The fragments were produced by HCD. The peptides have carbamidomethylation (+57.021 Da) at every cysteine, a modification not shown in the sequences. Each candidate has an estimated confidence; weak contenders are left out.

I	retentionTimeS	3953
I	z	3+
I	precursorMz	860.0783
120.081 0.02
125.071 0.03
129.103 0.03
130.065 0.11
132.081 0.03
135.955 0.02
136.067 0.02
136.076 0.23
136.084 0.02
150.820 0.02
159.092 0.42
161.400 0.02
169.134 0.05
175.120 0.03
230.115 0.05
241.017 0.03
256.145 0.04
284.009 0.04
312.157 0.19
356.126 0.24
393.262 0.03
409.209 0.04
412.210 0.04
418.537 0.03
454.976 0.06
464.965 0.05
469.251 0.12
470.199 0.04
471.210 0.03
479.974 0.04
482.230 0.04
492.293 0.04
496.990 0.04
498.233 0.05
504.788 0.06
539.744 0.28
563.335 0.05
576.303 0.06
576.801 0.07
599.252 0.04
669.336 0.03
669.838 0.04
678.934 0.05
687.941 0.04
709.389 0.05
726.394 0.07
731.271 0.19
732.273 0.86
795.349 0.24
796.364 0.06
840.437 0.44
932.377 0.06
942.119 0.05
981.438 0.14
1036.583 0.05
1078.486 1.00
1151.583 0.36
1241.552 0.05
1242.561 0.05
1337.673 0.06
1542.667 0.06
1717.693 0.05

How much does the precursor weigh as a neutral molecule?
From (m/z − 1.00728) × 3 we get 2577.213 Da.

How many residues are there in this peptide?
It contains 21 residues.

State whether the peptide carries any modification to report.
Yes, the peptide is modified: deamidation on Q16.

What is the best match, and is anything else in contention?
LLQHAYNPVDWYPWGQ[Deamidated]EAFDK 99%

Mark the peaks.
120.08: F immonium, 129.10: y(1)-H2O, 136.08: Y immonium, 159.09: W immonium, 312.16: internal PVD, 409.21: y(3), 412.21: b(7)-NH3^2, 469.25: b(8)^2, 492.29: b(4), 498.23: internal PVDW, 539.74: y(9)^2, 563.34: b(5), 576.30: b(10)^2, 576.80: b(10)^2 iso1, 599.25: internal PWGQ[Deamidated]E, 669.34: b(11)^2, 669.84: b(11)^2 iso1, 726.39: b(6), 795.35: y(7), 840.44: b(7), 981.44: y(8), 1078.49: y(9), 1151.58: b(10), 1241.55: y(10), 1242.56: y(10) iso1, 1337.67: b(11), 1542.67: y(12)

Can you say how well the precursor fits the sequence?
The expected m/z is 860.0728, making the error +6.4 ppm.

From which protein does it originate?
Spermatogenesis-associated protein 20 (SPATA20, Q8TB22), residues 73 to 93.